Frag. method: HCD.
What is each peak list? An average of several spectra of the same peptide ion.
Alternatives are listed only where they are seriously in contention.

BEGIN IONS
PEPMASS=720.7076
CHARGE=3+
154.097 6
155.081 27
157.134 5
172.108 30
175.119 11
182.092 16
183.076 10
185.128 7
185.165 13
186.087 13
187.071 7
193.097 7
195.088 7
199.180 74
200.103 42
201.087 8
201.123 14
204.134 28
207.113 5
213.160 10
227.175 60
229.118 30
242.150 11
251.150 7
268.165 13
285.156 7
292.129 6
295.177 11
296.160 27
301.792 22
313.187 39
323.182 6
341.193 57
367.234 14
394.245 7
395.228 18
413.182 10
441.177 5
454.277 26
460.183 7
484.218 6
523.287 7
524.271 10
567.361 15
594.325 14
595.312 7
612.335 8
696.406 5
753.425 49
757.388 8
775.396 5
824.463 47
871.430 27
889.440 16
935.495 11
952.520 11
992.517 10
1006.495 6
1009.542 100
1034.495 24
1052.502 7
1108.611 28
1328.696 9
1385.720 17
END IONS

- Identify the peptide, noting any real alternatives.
  QAIVEAYGGYVGQAGEILHGK
Reliability: very strong, 99%

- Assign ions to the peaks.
  internal AI-CO 157.13 | a2 172.11 | b2-H2O 182.09 | b2-NH3 183.08 | internal AI 185.13 | internal IV-CO 185.17 | internal GQ 186.09 | internal GE 187.07 | internal HG 195.09 | internal IL-CO 199.18 | b2 200.10 | internal EA 201.09 | internal VE-CO 201.12 | y2 204.13 | internal IV 213.16 | internal IL 227.18 | internal VE 229.12 | internal LH 251.15 | internal VGQ 285.16 | internal AYG 292.13 | b3-H2O 295.18 | b3-NH3 296.16 | b3 313.19 | y3-H2O 323.18 | y3 341.19 | b4-H2O 394.25 | b4-NH3 395.23 | internal YGGY 441.18 | y4 454.28 | b5-H2O 523.29 | b5-NH3 524.27 | y5 567.36 | b6-H2O 594.33 | b6-NH3 595.31 | b6 612.34 | y6 696.41 | y7 753.43 | b7-H2O 757.39 | b7 775.40 | y8 824.46 | b9-H2O 871.43 | b9 889.44 | y9-NH3 935.50 | y9 952.52 | y10-NH3 992.52 | y10 1009.54 | b10-H2O 1034.50 | b10 1052.50 | y11 1108.61 | y13 1328.70 | y14 1385.72

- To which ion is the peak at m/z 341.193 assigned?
  m/z 341.193: y3, the last 3 residues (HGK), charge 1+.

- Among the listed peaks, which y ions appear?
  y2, y3, y4, y5, y6, y7, y8, y9, y10, y11, y13 and y14.